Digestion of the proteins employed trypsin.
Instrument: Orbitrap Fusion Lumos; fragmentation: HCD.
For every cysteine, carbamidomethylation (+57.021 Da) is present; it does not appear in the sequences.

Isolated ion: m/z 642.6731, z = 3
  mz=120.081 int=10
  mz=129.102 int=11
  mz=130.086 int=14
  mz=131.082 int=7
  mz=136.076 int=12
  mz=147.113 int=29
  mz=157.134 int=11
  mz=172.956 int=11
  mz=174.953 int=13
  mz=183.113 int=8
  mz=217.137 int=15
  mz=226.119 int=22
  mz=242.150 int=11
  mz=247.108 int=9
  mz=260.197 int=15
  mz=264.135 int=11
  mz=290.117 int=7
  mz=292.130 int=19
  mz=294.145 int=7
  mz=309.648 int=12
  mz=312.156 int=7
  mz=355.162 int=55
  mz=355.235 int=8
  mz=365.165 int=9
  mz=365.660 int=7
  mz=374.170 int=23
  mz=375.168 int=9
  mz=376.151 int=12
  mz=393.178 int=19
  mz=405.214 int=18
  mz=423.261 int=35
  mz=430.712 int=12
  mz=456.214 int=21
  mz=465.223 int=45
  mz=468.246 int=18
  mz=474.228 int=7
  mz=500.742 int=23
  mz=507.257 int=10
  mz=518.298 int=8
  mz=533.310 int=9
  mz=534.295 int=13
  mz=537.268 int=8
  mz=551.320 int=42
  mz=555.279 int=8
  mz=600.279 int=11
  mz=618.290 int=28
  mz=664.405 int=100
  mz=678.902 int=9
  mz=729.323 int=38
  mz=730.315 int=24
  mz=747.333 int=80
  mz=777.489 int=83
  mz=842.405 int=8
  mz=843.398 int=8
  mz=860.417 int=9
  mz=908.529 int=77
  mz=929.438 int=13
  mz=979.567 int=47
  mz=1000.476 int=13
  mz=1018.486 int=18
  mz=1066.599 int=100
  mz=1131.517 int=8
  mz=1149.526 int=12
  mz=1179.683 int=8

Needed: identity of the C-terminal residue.
Lysine, symbol K.

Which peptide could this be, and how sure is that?
QYTPQEISAMILQYLK
P(correct): 99%

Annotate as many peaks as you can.
129.102  y1-H2O
130.086  y1-NH3
136.076  Imm-Y
147.113  y1
226.119  int(PQ)
242.150  int(LQ)
260.197  y2
264.135  a2
290.117  int(SAM)
292.130  b2
355.162  int(PQE)
355.235  int(ILQ)
375.168  b3-H2O
376.151  b3-NH3
393.178  b3
405.214  int(LQY)
423.261  y3
468.246  int(PQEI)
518.298  int(ILQY)
533.310  y4-H2O
534.295  y4-NH3
551.320  y4
555.279  int(PQEIS)
600.279  b5-H2O
618.290  b5
664.405  y5
729.323  b6-H2O
747.333  b6
777.489  y6
842.405  b7-H2O
843.398  b7-NH3
860.417  b7
908.529  y7
929.438  b8-H2O
979.567  y8
1000.476  b9-H2O
1018.486  b9
1066.599  y9
1131.517  b10-H2O
1149.526  b10
1179.683  y10